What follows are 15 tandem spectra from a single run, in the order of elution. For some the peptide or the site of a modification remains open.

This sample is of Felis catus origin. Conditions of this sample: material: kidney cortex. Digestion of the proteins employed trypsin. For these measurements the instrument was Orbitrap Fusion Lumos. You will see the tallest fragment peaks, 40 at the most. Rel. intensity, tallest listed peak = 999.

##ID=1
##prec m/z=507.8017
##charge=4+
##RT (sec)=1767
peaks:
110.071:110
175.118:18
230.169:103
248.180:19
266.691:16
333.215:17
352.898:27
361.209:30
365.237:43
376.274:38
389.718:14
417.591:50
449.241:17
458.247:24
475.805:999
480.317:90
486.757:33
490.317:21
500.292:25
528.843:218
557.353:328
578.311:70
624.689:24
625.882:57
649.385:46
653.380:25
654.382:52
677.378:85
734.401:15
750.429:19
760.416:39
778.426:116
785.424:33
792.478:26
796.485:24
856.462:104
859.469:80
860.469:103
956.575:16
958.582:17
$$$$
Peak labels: y1 +K[TMT6plex] (376.274); y4^2 +PEK[TMT6plex] (480.317); y5^2 +P (528.843); y5^3 (352.898); y6^2 +G (557.353); y7^2 +H (625.882); y7^3 (417.591); b4 (578.311); b5 +V (677.378); b6 +T (778.426); b7^2 +H (458.247); b8^2 +G (486.757); b6-H2O (760.416); b7-H2O^2 (449.241); a5 (649.385); a6 (750.429); imm(H) (110.071); tag ion (230.169)
Assignment: [TMT6plex]-SFGGVTHGPPEK[TMT6plex]K[TMT6plex]
ID confidence: 99%

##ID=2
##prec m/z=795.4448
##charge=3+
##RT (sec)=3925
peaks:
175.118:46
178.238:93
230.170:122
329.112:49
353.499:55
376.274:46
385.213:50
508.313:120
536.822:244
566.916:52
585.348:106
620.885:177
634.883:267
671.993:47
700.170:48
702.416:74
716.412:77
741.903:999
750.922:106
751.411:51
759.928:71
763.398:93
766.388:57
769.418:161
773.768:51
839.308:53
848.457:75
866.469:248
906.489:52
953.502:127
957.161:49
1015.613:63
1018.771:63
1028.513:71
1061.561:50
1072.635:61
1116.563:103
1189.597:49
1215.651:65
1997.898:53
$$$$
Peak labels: y1 +R (175.118); y7 (769.418); y7^2 (385.213); y8 +P (866.469); y9 +S (953.502); y10 +Y (1116.563); b5 (1015.613); b5^2 (508.313); b6 +G (1072.635); b6^2 (536.822); b7^2 +P (585.348); b8^2 +V (634.883); b9^2 +Y (716.412); b10^2 +S (759.928); y7-H2O (751.411); y8-H2O (848.457); b10-H2O^2 (750.922); tag ion (230.170)
Assignment: [TMT6plex]-K[TMT6plex]LEEGGPVYSPPPEATVR
ID confidence: 90%

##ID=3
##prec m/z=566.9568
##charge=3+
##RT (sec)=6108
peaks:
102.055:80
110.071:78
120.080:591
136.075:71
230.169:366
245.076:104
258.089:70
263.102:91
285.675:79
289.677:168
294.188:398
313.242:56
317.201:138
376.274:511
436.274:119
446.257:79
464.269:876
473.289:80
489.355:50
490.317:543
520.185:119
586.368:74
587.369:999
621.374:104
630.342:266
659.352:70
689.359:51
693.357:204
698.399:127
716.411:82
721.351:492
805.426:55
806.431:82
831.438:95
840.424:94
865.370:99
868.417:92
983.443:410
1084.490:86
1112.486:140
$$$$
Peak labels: y1 +K[TMT6plex] (376.274); y2 +N (490.317); y3 +P (587.369); y3^2 (294.188); y4 +E (716.411); y5 +D (831.438); b1 +[TMT6plex]-S (317.201); b2 +F (464.269); b4 +PC[Carbamidomethyl] (721.351); b5 +F (868.417); b6 +D (983.443); b7 +E (1112.486); y2-NH3 (473.289); y3-NH3^2 (285.675); y4-H2O (698.399); b2-H2O (446.257); a2 (436.274); a4 (693.357); a5 (840.424); a7 (1084.490); int(DE) (245.076); int(PC[Carbamidomethyl]) (258.089); int(FD) (263.102); int(PC[Carbamidomethyl]FD) (520.185); imm(E) (102.055); imm(F) (120.080); tag ion (230.169)
Assignment: [TMT6plex]-SFPC[Carbamidomethyl]FDEPNK[TMT6plex]
ID confidence: 99%

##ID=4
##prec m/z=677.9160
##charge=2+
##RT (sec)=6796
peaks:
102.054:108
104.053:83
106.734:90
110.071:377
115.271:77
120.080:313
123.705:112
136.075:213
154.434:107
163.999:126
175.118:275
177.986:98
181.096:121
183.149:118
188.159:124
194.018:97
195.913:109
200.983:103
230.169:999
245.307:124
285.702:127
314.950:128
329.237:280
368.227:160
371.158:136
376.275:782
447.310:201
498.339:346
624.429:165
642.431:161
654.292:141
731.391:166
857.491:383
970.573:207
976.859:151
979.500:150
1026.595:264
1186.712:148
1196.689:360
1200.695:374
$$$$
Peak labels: y1 +R (175.118); y4 +LPL (498.339); y9 (1026.595); b1 +[TMT6plex]-V (329.237); b6 (857.491); b7 +L (970.573); y3-NH3 (368.227); imm(E) (102.054); tag ion (230.169)
Assignment: [TMT6plex]-VGQTLELPLR
ID confidence: 90%

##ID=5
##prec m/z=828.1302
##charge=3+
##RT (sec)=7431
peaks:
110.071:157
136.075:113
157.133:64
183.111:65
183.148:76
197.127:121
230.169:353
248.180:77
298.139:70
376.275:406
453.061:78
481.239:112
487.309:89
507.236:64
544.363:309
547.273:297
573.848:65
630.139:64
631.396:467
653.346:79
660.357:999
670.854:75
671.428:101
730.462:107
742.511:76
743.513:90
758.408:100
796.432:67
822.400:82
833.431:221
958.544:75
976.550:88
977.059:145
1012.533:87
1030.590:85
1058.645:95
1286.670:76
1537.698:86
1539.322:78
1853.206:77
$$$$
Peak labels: y1 +K[TMT6plex] (376.275); y3 +PA (544.363); y4 +S (631.396); y5 +V (730.462); y7 +NN (958.544); b3 +[TMT6plex]-DMA (547.273); b4 +L (660.357); b8 (1012.533); int(PPGTQ) (481.239); tag ion (230.169)
Assignment: [TMT6plex]-DMALPPGTQVTLANNVSPAK[TMT6plex]
ID confidence: 90%

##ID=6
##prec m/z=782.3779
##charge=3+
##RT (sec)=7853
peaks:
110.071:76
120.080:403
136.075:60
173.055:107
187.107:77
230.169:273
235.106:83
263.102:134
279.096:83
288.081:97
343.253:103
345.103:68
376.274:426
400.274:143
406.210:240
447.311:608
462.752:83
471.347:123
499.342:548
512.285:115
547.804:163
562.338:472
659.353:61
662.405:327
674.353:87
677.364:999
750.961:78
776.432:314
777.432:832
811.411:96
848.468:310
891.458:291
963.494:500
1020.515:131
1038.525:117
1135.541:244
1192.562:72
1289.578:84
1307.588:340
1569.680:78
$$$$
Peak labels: y1 +K[TMT6plex] (376.274); y2 +A (447.311); y3 +D (562.338); y4 +D (677.364); y5 +V (776.432); y6 +D (891.458); y7 +F (1038.525); b1 +[TMT6plex]-L (343.253); b2 +G (400.274); b3 +V (499.342); b4 +Y (662.405); b5 +D (777.432); b6 +A (848.468); b7 +D (963.494); b8 +G (1020.515); b9 +D (1135.541); b10 +G (1192.562); b11 +D (1307.588); b13 +FD (1569.680); y4-H2O (659.353); b11-H2O (1289.578); a3 (471.347); int(DG) (173.055); int(DF-CO) (235.106); int(DF) (263.102); int(YD) (279.096); int(DGD) (288.081); int(DGDG) (345.103); imm(F) (120.080); imm(Y) (136.075); tag ion (230.169)
Assignment: [TMT6plex]-LGVYDADGDGDFDVDDAK[TMT6plex]
ID confidence: 99%

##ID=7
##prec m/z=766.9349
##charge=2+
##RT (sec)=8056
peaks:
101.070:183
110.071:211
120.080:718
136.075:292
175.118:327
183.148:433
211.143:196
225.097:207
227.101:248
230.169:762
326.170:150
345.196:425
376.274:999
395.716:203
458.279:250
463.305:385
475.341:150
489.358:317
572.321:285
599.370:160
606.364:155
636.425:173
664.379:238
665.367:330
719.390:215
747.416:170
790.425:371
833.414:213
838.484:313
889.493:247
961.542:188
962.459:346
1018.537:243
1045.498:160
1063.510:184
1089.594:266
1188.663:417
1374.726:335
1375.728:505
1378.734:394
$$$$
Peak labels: y1 +R (175.118); y8 (961.542); y9 +Q (1089.594); y10 +V (1188.663); b1 +[TMT6plex]-D (345.196); b3 +VQ (572.321); b4 +F (719.390); b5 +A (790.425); b6 +V (889.493); b7 +E (1018.537); imm(Q) (101.070); imm(F) (120.080); tag ion (230.169)
Assignment: [TMT6plex]-DVQFAVEQVLR
ID confidence: 99%

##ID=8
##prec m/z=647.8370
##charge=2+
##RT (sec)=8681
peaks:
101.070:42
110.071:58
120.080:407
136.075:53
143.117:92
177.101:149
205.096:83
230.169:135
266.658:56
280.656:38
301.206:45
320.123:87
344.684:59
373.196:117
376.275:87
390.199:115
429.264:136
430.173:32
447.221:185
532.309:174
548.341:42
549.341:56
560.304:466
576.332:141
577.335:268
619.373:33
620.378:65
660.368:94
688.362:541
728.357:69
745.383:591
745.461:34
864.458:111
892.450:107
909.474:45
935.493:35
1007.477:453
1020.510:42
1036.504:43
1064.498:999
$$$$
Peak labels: b1 +[TMT6plex]-C[Carbamidomethyl] (390.199); b2 +G (447.221); b3 +L (560.304); b4 +Q (688.362); b5 +G (745.383); b6 +F (892.450); b7 +D (1007.477); b8 +G (1064.498); b5-NH3 (728.357); a3 (532.309); a4 (660.368); a6 (864.458); a8 (1036.504); int(GF-CO) (177.101); int(GF) (205.096); int(GFD) (320.123); imm(Q) (101.070); imm(F) (120.080); tag ion (230.169)
Assignment: [TMT6plex]-C[Carbamidomethyl]GLQGFDGIV
ID confidence: 99%

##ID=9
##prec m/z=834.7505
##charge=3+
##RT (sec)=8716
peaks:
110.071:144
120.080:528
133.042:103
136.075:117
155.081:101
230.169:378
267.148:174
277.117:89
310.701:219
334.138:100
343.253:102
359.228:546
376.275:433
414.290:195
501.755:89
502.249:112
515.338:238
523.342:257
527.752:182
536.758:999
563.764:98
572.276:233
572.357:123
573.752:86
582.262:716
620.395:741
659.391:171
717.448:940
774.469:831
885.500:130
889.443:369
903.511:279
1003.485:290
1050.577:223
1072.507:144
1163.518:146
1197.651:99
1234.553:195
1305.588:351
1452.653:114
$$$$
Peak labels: y1 +K[TMT6plex] (376.275); y2 +F (523.342); y3 +P (620.395); y3^2 (310.701); y4 +P (717.448); y4^2 (359.228); y5 +G (774.469); y6 +E (903.511); y7 +F (1050.577); y8 +F (1197.651); b1 +[TMT6plex]-L (343.253); b2 +A (414.290); b3 +T (515.338); b4 +G (572.357); b5 +S (659.391); b7 +DD (889.443); b8 +N (1003.485); b9 +C[Carbamidomethyl] (1163.518); b10 +A (1234.553); b11 +A (1305.588); b12 +F (1452.653); y6-H2O (885.500); int(GP) (155.081); int(FE) (277.117); int(FEG) (334.138); imm(F) (120.080); imm(C(cam)) (133.042); tag ion (230.169)
Assignment: [TMT6plex]-LATGSDDNC[Carbamidomethyl]AAFFEGPPFK[TMT6plex]
ID confidence: 99%

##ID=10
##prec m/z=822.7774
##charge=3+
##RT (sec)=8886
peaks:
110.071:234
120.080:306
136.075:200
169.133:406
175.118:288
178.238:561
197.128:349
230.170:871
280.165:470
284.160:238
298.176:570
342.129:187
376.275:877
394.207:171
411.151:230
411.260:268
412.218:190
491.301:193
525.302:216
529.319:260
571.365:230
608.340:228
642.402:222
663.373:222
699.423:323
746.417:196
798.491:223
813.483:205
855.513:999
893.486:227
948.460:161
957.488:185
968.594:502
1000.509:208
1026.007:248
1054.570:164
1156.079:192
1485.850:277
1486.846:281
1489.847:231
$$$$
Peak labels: y1 +K[TMT6plex] (376.275); y2 +D (491.301); y6 (957.488); y18^2 (1054.570); b3 +[TMT6plex]-EVA (529.319); b4 +L (642.402); b5 +G (699.423); b6 +V (798.491); b7 +G (855.513); b8 +I (968.594); y6-CH4SO (893.486); int(PED) (342.129); imm(F) (120.080); tag ion (230.170)
Assignment: [TMT6plex]-EVALGVGIPEDSIFTM[Oxidation]ADK[TMT6plex]
ID confidence: 99%

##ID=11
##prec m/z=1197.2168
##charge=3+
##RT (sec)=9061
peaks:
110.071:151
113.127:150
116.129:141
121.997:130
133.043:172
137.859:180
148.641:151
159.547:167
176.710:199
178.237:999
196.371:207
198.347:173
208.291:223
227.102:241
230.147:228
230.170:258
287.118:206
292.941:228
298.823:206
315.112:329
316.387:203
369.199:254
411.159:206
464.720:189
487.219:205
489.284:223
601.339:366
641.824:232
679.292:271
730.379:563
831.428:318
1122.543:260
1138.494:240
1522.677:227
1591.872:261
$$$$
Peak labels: y3 +HGR (369.199); y10 (1122.543); b3 +[TMT6plex]-EEL (601.339); b4 +E (730.379); b5 +T (831.428); b7 +C[Carbamidomethyl]M[Oxidation] (1138.494); int(PGC[Carbamidomethyl]) (315.112); imm(H) (110.071); imm(C(cam)) (133.043); tag ion (230.170)
Assignment: [TMT6plex]-EELETC[Carbamidomethyl]M[Oxidation]INQAPGC[Carbamidomethyl]PEYSILSFMGAFHGR
ID confidence: 60%

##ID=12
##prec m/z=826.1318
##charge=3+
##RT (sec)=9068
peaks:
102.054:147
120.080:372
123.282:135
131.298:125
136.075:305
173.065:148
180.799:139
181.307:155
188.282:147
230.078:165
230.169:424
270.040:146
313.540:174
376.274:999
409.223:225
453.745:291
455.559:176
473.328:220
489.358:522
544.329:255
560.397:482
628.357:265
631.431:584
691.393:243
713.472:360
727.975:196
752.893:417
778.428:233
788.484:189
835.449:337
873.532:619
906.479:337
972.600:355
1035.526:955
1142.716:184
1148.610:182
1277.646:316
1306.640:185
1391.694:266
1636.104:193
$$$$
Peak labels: y1 +K[TMT6plex] (376.274); y2 +L (489.358); y3 +A (560.397); y4 +A (631.431); y6 +NQ (873.532); y7 +V (972.600); b4 (544.329); b5 +F (691.393); b6 +S (778.428); b7 +G (835.449); b8 +A (906.479); b9 +E (1035.526); b10 +L (1148.610); b11 +E (1277.646); b12 +N (1391.694); imm(E) (102.054); imm(F) (120.080); tag ion (230.169)
Assignment: [TMT6plex]-GTVGFSGAELENLVNQAALK[TMT6plex]
ID confidence: 99%

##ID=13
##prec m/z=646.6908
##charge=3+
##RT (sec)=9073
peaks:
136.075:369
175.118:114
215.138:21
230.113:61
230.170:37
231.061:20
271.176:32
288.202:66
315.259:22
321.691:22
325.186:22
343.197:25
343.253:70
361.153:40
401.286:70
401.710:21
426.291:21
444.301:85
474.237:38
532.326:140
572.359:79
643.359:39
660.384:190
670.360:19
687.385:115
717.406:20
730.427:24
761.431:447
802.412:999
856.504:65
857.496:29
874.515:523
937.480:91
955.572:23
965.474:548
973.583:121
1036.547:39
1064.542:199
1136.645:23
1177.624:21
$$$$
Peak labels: y1 +R (175.118); y2 +L (288.202); y3 +I (401.286); y4 +M (532.326); y5 +Q (660.384); y6 +T (761.431); y7 +L (874.515); y8 +V (973.583); y9 +Y (1136.645); b1 +[TMT6plex]-L (343.253); b2 +T (444.301); b3 +Q (572.359); b4 +D (687.385); b5 +D (802.412); b6 +Y (965.474); b7 +V (1064.542); b8 +L (1177.624); y2-NH3 (271.176); y5-NH3 (643.359); y7-H2O (856.504); y7-NH3 (857.496); y8-H2O (955.572); b2-H2O (426.291); b4-NH3 (670.360); a1 (315.259); a6 (937.480); a7 (1036.547); int(LT) (215.138); int(TQ) (230.113); int(DD) (231.061); int(LTQ-H2O) (325.186); int(LTQ) (343.197); int(TQM) (361.153); int(LTQM) (474.237); imm(Y) (136.075); tag ion (230.170)
Assignment: [TMT6plex]-LTQDDYVLTQMILR
ID confidence: 99%

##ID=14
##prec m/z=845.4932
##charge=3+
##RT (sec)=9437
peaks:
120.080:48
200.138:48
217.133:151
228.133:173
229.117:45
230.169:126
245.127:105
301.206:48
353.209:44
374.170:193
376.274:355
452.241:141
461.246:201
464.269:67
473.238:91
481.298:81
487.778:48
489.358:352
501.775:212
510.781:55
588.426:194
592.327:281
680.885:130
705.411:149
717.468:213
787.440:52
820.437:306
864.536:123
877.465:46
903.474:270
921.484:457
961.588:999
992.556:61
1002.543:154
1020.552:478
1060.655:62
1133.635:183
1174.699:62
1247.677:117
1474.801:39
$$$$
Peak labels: y1 +K[TMT6plex] (376.274); y2 +I (489.358); y3 +V (588.426); y4 +E (717.468); y5 +F (864.536); y6 +P (961.588); y6^2 (481.298); y7 +V (1060.655); y8 +N (1174.699); b1 +[TMT6plex]-A (301.206); b2 +Y (464.269); b3 +Q (592.327); b4 +I (705.411); b5 +D (820.437); b6 +T (921.484); b7 +V (1020.552); b8 +I (1133.635); b9 +N (1247.677); b11 +LN (1474.801); b6-H2O (903.474); b7-H2O (1002.543); a7 (992.556); int(IN-CO) (200.138); int(PF-CO) (217.133); int(IN) (228.133); int(ID) (229.117); int(PF) (245.127); int(PFE) (374.170); int(VPFE) (473.238); imm(F) (120.080); tag ion (230.169)
Assignment: [TMT6plex]-AYQIDTVINLNVPFEVIK[TMT6plex]
ID confidence: 99%

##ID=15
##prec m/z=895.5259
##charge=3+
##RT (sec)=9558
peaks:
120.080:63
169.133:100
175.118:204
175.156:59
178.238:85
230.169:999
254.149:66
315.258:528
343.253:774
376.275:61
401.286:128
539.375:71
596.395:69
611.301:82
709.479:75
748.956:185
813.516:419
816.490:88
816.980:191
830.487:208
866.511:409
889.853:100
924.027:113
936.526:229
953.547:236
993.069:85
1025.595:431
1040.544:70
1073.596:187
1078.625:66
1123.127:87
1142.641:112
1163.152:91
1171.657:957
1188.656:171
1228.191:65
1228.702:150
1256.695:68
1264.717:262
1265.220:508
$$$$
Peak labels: y1 +R (175.118); y3 +LL (401.286); y7 (813.516); y9 +PD (1025.595); y10 +Y (1188.656); y12^2 +SK[TMT6plex] (816.980); y13^2 +V (866.511); y14^2 +D (924.027); y17^2 +GLE (1073.596); y18^2 +V (1123.127); y19^2 +P (1171.657); b1 +[TMT6plex]-L (343.253); b3 +PV (539.375); b4 +G (596.395); b5 +L (709.479); b7 +ED (953.547); b10^2 +VSK[TMT6plex] (748.956); b11^2 +Y (830.487); b13^2 +PD (936.526); b14^2 +L (993.069); b17^2 +VAE (1142.641); y19-NH3^2 (1163.152); a1 (315.258); precursor-NH3^3 (889.853); int(PVG) (254.149); int(PVGLED) (611.301); tag ion (230.169)
Assignment: [TMT6plex]-LPVGLEDVSK[TMT6plex]YPDLVAELLR
ID confidence: 99%